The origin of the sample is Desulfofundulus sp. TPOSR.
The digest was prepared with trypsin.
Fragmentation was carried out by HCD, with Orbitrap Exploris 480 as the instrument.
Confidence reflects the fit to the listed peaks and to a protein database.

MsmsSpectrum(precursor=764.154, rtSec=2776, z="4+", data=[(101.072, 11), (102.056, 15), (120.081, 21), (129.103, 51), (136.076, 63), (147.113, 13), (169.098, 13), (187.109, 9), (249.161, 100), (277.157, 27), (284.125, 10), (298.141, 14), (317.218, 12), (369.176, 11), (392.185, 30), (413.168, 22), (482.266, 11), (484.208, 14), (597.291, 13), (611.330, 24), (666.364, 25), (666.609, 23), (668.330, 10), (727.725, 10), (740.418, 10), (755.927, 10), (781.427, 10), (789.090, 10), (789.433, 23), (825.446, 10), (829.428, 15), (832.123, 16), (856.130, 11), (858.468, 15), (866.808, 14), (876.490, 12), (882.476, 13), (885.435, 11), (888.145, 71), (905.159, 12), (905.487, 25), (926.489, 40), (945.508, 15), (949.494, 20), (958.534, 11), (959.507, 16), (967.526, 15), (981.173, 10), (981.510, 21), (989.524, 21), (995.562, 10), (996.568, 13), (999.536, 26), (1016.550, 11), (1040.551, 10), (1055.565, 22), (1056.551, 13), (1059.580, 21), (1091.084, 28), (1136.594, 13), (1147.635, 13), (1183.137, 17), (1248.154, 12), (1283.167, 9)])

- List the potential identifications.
  LYDPAEALALVKEM(+15.99)ASAKFDETVEVAVK
Match confidence: 0.99

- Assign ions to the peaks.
  imm E = 102.056, imm F = 120.081, y1-H2O = 129.103, imm Y = 136.076, y1 = 147.113, internal PA = 169.098, a2 = 249.161, b2 = 277.157, internal DPA = 284.125, internal PAE = 298.141, y3 = 317.218, internal PAEA = 369.176, b3 = 392.185, internal DPAE = 413.168, internal PAEAL = 482.266, y25++++ = 666.364, y25++++ 13C = 666.609, y20+++ = 727.725, y22+++ = 789.090, y23+++ = 832.123, y16++ = 885.435, y25+++ = 888.145, y26+++ = 926.489, y17++ = 949.494, b18++ = 959.507, y9 = 989.524, y19++ = 1055.565, y20++ = 1091.084, y10 = 1136.594, y21++ = 1147.635, y22++ = 1183.137, y24++ = 1283.167